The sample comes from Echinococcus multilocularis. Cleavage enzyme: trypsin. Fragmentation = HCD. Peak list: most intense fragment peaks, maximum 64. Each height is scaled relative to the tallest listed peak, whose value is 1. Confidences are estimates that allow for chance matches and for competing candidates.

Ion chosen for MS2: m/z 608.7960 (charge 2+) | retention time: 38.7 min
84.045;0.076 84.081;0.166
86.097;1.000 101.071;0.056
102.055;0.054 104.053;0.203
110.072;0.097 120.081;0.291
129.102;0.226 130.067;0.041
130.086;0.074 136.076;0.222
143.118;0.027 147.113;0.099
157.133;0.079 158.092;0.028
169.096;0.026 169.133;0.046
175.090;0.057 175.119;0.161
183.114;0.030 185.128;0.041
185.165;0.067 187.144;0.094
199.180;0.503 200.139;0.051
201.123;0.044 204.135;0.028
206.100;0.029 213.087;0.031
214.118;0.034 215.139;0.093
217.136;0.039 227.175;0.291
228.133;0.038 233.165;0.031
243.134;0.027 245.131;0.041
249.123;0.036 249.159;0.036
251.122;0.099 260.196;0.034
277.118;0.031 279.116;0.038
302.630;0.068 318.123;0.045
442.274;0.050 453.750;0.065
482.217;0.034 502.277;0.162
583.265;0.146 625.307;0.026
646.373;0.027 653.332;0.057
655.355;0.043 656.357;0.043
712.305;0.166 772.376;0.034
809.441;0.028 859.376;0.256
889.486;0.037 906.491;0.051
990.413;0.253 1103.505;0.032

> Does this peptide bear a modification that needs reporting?
Yes. To be listed: carbamidomethylation on C8.

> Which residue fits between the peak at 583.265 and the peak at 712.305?
That is a gap of 129.040, so it matches glutamate (E) (residue mass 129.043).

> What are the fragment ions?
175.119,y1 +R
482.217,y3 +FC(cam)
583.265,y4 +T
712.305,y5 +E
859.376,y6 +F
990.413,y7 +M
1103.505,y8 +L
227.175,b2 +LL
158.092,y1-NH3
318.123,y2-NH3
199.180,a2
217.136,internal LM-CO
245.131,internal LM
249.123,internal TF
251.122,internal MF-CO
277.118,internal FE
279.116,internal MF
84.045,imm(E-H2O)
86.097,imm(L/I)
102.055,imm(E)
104.053,imm(M)
120.081,imm(F)

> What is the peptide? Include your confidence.
  LLMFETFC(cam)R	confident, 99%

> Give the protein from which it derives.
Eukaryotic translation initiation factor 3 subunit E (A0A068Y1Y4), residues 344 to 352.

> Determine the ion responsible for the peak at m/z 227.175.
The peak at m/z 227.175 is assigned to b2, which represents the first 2 residues (LL), charge 1+.

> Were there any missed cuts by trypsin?
Missed sites: 0.